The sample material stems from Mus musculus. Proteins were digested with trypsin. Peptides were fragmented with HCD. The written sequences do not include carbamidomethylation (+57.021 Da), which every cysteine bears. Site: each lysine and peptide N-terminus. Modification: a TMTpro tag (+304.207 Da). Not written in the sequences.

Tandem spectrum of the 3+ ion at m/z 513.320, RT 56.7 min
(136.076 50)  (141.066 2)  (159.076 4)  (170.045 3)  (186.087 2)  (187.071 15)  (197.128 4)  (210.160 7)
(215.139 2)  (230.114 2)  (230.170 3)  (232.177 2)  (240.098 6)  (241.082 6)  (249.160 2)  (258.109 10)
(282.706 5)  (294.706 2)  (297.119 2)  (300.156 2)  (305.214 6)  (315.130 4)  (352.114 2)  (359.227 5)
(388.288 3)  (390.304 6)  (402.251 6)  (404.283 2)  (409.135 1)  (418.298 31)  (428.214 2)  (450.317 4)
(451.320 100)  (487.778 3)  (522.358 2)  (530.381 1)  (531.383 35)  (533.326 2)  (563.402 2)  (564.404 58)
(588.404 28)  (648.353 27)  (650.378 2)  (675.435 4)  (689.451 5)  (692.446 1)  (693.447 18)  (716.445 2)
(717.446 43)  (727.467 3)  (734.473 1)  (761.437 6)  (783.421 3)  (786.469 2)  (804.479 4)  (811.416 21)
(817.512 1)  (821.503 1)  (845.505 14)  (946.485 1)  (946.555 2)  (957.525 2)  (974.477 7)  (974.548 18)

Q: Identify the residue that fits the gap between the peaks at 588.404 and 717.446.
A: Delta = 129.042; match: glutamate (E) (residue mass 129.043).

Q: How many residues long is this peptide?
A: The peptide is 8 residues long.

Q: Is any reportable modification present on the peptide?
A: None to report.

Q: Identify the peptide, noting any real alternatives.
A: IIGEQELK, 0.99

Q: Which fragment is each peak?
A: 159.076 GE-CO internal, 187.071 GE internal, 230.114 EQ-CO internal, 240.098 EQ-H2O internal, 258.109 EQ internal, 282.706 y2^2, 297.119 GEQ-H2O internal, 300.156 IGE internal, 305.214 whole tag, 315.130 GEQ internal, 390.304 a1, 402.251 y4-H2O^2, 418.298 b1, 428.214 IGEQ internal, 451.320 y1, 531.383 b2, 564.404 y2, 588.404 b3, 675.435 y3-H2O, 689.451 a4, 693.447 y3, 717.446 b4, 804.479 y4-NH3, 817.512 a5, 821.503 y4, 845.505 b5, 946.555 a6, 957.525 b6-NH3, 974.548 b6

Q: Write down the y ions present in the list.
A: y1, y2, y3 and y4.

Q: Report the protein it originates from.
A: Histidine--tRNA ligase, cytoplasmic (Hars1, Q61035), residues 465 to 472.

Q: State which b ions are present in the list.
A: b1, b2, b3, b4, b5 and b6.

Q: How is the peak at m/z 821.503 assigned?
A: You are looking at y4 at m/z 821.503, which corresponds to the last 4 residues (QELK), charge 1+.